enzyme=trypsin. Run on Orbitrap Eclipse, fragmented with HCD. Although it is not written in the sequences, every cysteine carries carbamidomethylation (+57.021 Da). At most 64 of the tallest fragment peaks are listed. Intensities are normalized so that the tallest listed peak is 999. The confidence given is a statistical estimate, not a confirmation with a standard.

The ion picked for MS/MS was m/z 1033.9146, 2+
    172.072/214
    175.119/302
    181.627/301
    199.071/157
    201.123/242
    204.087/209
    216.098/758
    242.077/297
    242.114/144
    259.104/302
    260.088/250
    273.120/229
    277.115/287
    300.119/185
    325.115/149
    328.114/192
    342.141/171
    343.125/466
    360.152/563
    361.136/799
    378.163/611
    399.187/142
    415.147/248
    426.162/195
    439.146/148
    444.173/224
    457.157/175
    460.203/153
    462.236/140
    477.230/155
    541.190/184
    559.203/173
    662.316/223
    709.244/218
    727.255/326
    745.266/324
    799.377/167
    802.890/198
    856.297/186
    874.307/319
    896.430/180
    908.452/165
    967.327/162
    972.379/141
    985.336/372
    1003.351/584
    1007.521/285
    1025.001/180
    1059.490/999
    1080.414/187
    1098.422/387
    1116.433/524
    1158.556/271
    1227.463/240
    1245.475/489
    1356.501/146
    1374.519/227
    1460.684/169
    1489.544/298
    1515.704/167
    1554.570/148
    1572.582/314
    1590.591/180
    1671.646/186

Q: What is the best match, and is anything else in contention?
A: SGPSDDGEEELEEDTVTNGS (0.99)

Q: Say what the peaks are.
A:
172.072	internal NG
201.123	internal TV
216.098	internal TN
242.114	b3+
259.104	y3-H2O+
260.088	y3-NH3+
273.120	internal TNG
277.115	y3+
300.119	internal PSD
360.152	y4-H2O+
361.136	y4-NH3+
378.163	y4+
415.147	internal PSDD
426.162	b5-H2O+
444.173	b5+
460.203	y5-NH3+
477.230	y5+
541.190	b6-H2O+
559.203	b6+
727.255	b8-H2O+
745.266	b8+
856.297	b9-H2O+
874.307	b9+
985.336	b10-H2O+
1003.351	b10+
1098.422	b11-H2O+
1116.433	b11+
1227.463	b12-H2O+
1245.475	b12+
1356.501	b13-H2O+
1374.519	b13+
1489.544	b14+
1572.582	b15-H2O+
1590.591	b15+
1671.646	b16-H2O+

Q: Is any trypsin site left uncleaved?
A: It has none.

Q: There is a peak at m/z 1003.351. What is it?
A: m/z 1003.351: b10+, the first 10 residues (SGPSDDGEEE), charge 1+.

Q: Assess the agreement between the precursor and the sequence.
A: Expected m/z 1033.9115; deviation +3.0 ppm.

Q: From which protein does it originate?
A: Small nuclear ribonucleoprotein polypeptide A' (Snrpa1, A0A3L7HXL1), residues 236 to 255 (other genes whose proteins hold it: 1).